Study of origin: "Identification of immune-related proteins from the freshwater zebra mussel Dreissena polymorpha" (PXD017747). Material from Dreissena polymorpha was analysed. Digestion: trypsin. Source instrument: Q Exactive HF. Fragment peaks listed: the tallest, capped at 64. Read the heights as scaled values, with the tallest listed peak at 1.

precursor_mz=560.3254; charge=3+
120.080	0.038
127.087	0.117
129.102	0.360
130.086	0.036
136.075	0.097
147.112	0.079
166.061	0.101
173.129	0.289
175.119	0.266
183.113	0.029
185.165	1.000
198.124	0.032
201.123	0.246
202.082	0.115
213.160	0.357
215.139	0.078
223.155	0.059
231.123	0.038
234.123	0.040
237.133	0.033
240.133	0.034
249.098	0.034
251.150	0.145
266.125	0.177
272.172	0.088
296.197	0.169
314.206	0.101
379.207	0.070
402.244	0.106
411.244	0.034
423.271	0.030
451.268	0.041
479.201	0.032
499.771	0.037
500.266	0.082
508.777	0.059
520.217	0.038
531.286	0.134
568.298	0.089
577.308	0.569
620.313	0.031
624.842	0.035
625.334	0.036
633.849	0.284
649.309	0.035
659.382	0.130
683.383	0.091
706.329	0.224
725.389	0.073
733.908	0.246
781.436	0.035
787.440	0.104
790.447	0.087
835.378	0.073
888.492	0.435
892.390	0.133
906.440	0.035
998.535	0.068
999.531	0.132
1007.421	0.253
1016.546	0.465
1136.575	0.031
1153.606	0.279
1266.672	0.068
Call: VLTVIHQTQKENLR
Probability correct: 0.99
Competing matches: none close
Modified residues: none
Molecular formula: C73H127N23O22
Monoisotopic mass: 1677.9526 Da
Precursor error: +1.1 ppm
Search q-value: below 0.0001
Protein: Large ribosomal subunit protein uL29 (DPMN_111794, A0A9D4KEH4)
Taxon: Dreissena polymorpha
Order not fixed by the main ion series: N12-L13
Ions assigned:
internal-TV-CO	173.129
y1	175.119
internal-TV-H2O	183.113
a2	185.165
internal-TV	201.123
b2	213.160
internal-LT	215.139
internal-IH-CO	223.155
internal-IH	251.150
internal-HQ	266.125
b3-H2O	296.197
b3	314.206
internal-IHQ	379.207
y3	402.244
internal-TVIH	451.268
y8-H2O^2	499.771
y8-NH3^2	500.266
y8^2	508.777
y4	531.286
y9-H2O^2	568.298
y9^2	577.308
y10-H2O^2	624.842
y10-NH3^2	625.334
y10^2	633.849
y5	659.382
y11^2	683.383
y12-NH3^2	725.389
y12^2	733.908
y13-H2O^2	781.436
y6	787.440
y13^2	790.447
y7	888.492
y8-H2O	998.535
y8-NH3	999.531
y8	1016.546
y9-NH3	1136.575
y9	1153.606